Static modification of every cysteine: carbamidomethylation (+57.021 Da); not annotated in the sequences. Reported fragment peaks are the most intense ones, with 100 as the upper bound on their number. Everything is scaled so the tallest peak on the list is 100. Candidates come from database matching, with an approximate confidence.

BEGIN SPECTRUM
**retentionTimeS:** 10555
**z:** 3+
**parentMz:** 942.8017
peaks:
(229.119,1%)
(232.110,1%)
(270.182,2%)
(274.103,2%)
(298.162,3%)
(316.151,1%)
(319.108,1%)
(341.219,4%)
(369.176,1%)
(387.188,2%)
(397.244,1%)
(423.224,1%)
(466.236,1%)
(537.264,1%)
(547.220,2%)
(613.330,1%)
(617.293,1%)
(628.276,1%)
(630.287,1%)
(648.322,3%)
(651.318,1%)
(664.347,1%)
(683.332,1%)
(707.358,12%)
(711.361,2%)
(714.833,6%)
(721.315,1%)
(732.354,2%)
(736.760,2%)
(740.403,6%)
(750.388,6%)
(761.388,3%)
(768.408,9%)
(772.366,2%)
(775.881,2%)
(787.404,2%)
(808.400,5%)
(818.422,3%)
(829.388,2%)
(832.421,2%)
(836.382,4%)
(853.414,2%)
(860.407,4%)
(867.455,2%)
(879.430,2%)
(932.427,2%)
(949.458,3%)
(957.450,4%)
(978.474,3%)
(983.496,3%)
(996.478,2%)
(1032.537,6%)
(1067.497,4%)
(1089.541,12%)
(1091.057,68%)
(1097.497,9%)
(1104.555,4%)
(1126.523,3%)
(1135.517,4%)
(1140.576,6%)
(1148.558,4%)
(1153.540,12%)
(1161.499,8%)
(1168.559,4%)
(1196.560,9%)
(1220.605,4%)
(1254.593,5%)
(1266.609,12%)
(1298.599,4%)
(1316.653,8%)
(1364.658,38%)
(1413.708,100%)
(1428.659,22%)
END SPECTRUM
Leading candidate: LDSACVPTVVFSHPPAACVGLTEAEAK [90%]
PTMs: only the fixed ones
Elemental formula: C123H196N32O40S2
Intensity explained: 23%
Bonds covered: 10 of 26
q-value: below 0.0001
Source protein: Glutathione reductase (BN1205_004990, A0A125YVR9)
Protein's organism: Toxoplasma gondii
Residues the ladder does not order: L1-D2, P7-S12, H13-P14, P15-A16, A17-V19, G20-L21, T22-K27
What each peak is: 229.119 = b2, 270.182 = internal VGL, 274.103 = internal DSA, 316.151 = b3, 319.108 = internal SAC, 369.176 = b4-H2O, 387.188 = b4, 397.244 = internal VPTV, 547.220 = b5, 628.276 = b6-H2O, 648.322 = y6, 775.881 = y15²⁺, 818.422 = y8, 983.496 = y19-NH3²⁺, 1091.057 = y21²⁺, 1148.558 = y11, 1220.605 = y23²⁺, 1316.653 = y13

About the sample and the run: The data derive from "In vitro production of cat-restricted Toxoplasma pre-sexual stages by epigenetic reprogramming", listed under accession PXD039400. The study covers Homo sapiens and Toxoplasma gondii RH. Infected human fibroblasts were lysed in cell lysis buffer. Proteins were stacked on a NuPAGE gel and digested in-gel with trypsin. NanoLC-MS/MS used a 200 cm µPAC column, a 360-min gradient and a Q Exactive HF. Sample conditions: strain: RH AP2XII-1 mAID / AP2XI-2 mAID; material: infected human foreskin fibroblast cells; genotype: AP2XII-1 and AP2XI-2 conditional double knockdown (auxin-inducible degron); treatment: indole-3-acetic acid (AP2 depletion); time: 48 h; medium: DMEM with 10% fetal bovine serum. Digestion: trypsin. Mass spectrometer: Q Exactive HF.